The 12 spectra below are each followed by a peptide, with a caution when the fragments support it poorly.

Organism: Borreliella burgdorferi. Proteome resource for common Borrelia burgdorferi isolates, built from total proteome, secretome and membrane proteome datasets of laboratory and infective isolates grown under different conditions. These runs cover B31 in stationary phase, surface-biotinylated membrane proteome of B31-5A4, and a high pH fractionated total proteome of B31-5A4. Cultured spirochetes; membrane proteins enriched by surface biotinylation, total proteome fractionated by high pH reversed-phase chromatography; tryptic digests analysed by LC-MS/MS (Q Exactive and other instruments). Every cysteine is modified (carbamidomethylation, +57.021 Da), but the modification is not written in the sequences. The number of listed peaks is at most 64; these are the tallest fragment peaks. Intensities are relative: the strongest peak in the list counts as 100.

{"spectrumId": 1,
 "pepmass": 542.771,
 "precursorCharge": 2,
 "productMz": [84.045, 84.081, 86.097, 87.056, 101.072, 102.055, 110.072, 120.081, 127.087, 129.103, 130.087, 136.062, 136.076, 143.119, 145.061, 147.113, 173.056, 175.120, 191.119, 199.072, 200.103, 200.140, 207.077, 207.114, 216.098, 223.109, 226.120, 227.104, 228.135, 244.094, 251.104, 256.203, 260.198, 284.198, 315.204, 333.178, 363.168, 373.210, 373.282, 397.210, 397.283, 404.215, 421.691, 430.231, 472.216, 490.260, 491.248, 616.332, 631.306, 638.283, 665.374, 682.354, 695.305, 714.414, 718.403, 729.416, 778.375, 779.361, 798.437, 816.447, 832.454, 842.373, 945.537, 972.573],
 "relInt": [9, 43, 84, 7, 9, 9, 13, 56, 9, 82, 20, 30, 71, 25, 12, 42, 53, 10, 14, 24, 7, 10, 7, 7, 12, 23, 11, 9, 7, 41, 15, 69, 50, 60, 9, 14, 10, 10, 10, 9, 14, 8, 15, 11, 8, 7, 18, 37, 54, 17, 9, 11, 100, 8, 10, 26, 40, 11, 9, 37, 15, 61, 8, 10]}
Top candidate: no peptide assigned

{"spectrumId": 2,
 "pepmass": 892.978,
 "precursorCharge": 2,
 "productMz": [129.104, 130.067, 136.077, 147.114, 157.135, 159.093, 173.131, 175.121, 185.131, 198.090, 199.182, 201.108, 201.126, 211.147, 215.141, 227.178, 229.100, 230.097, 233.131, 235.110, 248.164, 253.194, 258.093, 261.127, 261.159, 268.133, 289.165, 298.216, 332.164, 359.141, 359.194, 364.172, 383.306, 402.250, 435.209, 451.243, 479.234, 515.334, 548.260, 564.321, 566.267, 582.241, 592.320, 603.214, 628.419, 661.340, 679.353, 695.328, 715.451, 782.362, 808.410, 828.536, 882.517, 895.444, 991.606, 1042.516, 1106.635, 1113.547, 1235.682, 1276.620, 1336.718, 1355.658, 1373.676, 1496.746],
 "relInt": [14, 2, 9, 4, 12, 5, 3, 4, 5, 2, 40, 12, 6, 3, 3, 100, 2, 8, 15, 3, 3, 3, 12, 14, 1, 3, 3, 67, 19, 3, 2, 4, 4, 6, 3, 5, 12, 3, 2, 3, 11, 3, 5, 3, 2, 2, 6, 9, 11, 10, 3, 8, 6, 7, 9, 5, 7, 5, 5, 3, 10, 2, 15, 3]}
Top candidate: unknown

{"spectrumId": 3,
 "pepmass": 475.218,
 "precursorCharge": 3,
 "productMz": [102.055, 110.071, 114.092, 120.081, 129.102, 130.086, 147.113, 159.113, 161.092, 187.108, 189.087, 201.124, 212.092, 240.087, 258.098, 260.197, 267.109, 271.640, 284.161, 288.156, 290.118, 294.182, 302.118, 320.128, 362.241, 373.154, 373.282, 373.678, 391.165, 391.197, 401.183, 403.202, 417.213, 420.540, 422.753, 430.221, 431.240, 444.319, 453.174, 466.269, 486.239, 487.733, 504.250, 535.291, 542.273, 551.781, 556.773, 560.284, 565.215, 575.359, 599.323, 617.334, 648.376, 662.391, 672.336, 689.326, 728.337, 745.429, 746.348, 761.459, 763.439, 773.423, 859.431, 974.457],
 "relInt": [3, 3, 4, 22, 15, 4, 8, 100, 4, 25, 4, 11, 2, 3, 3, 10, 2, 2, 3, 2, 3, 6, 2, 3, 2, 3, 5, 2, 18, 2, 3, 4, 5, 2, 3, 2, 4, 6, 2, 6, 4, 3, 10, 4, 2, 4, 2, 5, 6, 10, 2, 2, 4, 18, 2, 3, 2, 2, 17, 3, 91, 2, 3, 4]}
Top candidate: [Acetyl]-SGKS[Phospho]VT[Phospho]SMAILK
Estimated probability: 0.35
Lower-ranked matches: [Acetyl]-S[Phospho]GKS[Phospho]VTSMAILK (prob. 0.30); [Acetyl]-S[Phospho]GKSVT[Phospho]SMAILK (prob. 0.20)
Assigned peaks, assuming the first: 102.055 a1; 129.102 y1-18; 130.086 y1-17; 147.113 y1; 260.197 y2; 373.282 y3; 422.753 y8-98^2+; 444.319 y4; 575.359 y5; 662.391 y6; 745.429 y7-98

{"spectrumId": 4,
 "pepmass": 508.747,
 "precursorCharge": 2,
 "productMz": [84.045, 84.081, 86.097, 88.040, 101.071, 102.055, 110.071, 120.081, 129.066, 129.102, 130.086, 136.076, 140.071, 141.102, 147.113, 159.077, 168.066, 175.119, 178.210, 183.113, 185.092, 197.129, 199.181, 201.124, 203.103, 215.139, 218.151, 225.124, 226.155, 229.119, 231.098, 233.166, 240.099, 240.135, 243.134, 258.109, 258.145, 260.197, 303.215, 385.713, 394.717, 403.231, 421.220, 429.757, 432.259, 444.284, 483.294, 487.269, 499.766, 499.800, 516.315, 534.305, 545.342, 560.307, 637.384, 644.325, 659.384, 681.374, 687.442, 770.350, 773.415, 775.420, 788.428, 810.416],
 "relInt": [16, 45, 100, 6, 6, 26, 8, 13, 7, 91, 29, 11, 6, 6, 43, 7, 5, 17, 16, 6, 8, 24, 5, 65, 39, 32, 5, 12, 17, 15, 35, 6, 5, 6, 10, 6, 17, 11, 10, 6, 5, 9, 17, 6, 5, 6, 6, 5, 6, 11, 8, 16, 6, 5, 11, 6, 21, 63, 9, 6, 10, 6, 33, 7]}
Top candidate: KEY[Phospho]LDLR
Estimated probability: 0.99
Explained intensity: 24%
Assigned peaks: 84.045 imm E-18; 84.081 imm K-17; 86.097 imm L/I; 88.040 imm D; 102.055 imm E; 136.076 imm Y; 175.119 y1; 240.135 b2-18; 258.145 b2; 403.231 y3; 516.315 y4

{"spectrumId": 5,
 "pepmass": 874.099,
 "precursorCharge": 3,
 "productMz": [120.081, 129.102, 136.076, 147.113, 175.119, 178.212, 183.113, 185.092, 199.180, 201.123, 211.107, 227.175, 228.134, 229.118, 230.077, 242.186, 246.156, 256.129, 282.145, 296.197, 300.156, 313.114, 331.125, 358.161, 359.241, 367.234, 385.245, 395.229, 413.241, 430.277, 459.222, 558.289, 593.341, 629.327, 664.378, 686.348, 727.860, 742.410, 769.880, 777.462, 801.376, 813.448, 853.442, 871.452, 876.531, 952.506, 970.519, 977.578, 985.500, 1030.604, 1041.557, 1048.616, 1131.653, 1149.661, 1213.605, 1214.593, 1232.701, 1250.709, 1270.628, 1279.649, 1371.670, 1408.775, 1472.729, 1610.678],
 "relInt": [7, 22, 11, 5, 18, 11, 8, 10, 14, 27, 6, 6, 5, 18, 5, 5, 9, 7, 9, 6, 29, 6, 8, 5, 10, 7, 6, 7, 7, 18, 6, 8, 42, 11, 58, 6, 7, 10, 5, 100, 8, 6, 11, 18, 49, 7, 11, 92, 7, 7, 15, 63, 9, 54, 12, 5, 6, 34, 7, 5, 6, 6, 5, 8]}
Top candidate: no confident match

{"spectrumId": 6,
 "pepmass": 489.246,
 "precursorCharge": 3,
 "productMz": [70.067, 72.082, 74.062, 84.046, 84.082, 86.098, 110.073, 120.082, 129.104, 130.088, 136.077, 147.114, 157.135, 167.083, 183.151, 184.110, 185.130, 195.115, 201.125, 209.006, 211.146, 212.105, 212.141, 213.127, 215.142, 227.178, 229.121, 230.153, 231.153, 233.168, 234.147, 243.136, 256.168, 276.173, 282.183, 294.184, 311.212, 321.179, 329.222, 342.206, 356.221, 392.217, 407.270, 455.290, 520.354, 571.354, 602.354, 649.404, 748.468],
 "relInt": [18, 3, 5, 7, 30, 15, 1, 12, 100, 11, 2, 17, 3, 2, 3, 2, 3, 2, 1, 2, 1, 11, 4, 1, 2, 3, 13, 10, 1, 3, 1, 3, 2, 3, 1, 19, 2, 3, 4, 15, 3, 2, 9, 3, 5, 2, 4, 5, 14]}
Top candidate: none found

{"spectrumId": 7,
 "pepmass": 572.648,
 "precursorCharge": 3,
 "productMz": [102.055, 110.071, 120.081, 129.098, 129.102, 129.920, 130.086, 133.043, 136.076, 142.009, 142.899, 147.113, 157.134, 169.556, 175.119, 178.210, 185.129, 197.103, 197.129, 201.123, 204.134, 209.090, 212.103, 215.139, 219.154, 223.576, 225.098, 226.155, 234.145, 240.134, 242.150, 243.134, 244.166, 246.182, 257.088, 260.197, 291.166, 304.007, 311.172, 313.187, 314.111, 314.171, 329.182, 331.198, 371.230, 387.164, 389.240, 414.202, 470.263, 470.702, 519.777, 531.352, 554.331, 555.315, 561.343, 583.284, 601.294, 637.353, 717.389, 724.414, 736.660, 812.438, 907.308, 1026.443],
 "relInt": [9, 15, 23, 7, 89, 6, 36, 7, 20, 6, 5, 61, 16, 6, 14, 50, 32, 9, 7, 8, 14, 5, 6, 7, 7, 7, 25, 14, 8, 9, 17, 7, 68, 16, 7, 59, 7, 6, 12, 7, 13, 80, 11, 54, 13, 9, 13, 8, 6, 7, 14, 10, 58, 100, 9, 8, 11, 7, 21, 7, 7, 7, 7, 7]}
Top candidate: unassigned

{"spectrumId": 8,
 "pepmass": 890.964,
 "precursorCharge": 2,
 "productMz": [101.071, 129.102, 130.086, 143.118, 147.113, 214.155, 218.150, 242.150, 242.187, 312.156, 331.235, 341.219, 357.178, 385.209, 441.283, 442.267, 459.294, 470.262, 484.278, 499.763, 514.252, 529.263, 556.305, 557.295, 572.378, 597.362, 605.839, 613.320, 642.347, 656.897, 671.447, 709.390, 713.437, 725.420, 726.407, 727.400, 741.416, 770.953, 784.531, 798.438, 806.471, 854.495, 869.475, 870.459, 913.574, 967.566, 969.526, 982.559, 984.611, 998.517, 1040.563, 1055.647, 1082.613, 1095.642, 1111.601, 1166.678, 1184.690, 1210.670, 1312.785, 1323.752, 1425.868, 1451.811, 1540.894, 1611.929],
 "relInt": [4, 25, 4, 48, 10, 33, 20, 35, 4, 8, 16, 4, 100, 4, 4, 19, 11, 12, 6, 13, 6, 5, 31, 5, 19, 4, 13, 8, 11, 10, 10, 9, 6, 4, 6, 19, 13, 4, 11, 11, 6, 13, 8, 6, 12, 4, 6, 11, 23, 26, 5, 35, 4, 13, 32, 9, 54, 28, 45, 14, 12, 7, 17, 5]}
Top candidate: [Acetyl]-LQKSGIEAEIT[Phospho]VRSK
Estimated probability: 0.65
Lower-ranked matches: [Acetyl]-LQKSGIEAEITVRS[Phospho]K (prob. 0.30)
Assigned peaks, assuming the first: 101.071 imm Q; 129.102 y1-18; 130.086 y1-17; 147.113 y1; 499.763 b9^2+; 556.305 b5; 613.320 y10^2+; 798.438 b7; 869.475 b8; 998.517 b9; 1111.601 b10

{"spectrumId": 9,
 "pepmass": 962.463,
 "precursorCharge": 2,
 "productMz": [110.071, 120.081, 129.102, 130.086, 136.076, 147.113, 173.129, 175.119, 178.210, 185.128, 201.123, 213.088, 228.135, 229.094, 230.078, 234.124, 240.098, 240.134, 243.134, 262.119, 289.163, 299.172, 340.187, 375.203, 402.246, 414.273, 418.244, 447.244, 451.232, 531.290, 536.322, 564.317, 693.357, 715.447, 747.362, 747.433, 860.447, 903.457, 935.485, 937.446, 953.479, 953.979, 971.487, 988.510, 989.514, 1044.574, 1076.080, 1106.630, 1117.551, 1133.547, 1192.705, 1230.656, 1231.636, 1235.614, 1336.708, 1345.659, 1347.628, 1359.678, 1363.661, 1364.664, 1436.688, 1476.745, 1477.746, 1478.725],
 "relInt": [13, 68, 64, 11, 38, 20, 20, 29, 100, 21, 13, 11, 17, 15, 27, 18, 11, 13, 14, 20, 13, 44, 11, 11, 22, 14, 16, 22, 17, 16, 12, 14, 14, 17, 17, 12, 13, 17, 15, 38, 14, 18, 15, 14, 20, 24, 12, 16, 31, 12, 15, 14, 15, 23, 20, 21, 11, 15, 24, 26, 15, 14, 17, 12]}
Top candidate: [Acetyl]-S[Phospho]IQIEIEQLTDEINR at M+1
Estimated probability: 0.90
Lower-ranked matches: [Acetyl]-S[Phospho]IQ[Deamidated]IEIEQLTDEINR (prob. 0.05)
Explained intensity: 16%
Assigned peaks, assuming the first: 175.119 y1; 289.163 y2; 402.246 y3; 531.290 y4; 747.362 y6; 860.447 y7; 971.487 y8-17; 988.510 y8; 989.514 y8 iso1; 1117.551 y9; 1359.678 y11

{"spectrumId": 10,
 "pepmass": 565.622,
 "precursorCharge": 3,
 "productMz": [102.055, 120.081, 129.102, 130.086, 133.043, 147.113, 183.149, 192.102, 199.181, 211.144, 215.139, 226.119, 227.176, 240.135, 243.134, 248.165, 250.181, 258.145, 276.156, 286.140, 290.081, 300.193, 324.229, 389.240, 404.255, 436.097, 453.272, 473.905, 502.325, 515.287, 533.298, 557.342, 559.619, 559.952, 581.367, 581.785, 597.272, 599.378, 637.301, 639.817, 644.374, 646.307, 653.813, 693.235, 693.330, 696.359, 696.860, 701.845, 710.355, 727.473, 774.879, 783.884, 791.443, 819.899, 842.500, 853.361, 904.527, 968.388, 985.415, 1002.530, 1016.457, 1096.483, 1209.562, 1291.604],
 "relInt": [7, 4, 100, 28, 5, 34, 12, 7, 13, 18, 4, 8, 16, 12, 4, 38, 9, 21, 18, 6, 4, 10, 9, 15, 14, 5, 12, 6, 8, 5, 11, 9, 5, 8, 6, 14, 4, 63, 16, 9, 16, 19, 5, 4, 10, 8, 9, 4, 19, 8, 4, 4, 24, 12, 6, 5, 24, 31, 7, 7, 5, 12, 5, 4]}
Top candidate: KIIY[Phospho]SSLNYEKEK
Estimated probability: 0.95
Explained intensity: 40%
Assigned peaks: 102.055 imm E; 129.102 y1-18; 130.086 y1-17; 147.113 y1; 258.145 y2-18; 276.156 y2; 404.255 y3; 515.287 y4-18; 533.298 y4; 559.619 p-18^3+; 559.952 p-17^3+; 581.785 b9^2+; 637.301 b10-18^2+; 646.307 b10^2+; 696.359 y5; 701.845 b11-17^2+; 710.355 b11^2+; 774.879 b12^2+; 783.884 y12^2+; 1291.604 b10

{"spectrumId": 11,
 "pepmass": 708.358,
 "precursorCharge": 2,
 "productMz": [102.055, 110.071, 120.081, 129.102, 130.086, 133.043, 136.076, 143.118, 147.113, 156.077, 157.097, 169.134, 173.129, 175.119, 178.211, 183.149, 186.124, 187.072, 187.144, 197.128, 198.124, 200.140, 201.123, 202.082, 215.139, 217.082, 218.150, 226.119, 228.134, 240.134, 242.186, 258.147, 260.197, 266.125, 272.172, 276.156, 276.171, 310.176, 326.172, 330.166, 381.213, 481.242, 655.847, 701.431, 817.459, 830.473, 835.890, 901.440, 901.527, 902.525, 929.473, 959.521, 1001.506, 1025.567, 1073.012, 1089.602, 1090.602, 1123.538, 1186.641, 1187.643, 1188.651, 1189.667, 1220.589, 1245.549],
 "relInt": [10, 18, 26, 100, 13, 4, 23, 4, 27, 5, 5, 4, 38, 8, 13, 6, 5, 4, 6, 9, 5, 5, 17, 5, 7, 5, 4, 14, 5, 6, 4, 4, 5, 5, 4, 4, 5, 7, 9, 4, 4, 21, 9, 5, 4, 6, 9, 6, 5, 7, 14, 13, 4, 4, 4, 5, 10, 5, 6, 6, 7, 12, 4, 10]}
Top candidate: unknown

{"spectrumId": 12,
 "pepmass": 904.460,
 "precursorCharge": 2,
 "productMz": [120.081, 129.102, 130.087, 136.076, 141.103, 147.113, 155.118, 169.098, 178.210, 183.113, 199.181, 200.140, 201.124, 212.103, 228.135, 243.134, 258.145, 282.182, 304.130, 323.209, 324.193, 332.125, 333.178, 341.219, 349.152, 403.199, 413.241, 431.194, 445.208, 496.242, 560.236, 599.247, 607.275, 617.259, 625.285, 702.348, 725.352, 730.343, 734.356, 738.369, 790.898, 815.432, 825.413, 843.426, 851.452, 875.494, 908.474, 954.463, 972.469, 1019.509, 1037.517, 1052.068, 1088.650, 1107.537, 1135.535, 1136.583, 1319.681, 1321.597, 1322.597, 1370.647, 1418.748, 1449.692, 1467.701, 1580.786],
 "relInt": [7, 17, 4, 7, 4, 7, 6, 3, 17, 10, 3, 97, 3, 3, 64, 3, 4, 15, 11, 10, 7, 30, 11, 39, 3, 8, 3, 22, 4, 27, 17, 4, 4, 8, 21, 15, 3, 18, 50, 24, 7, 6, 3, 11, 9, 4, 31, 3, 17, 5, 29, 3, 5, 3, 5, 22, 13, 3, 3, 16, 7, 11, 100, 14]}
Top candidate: none found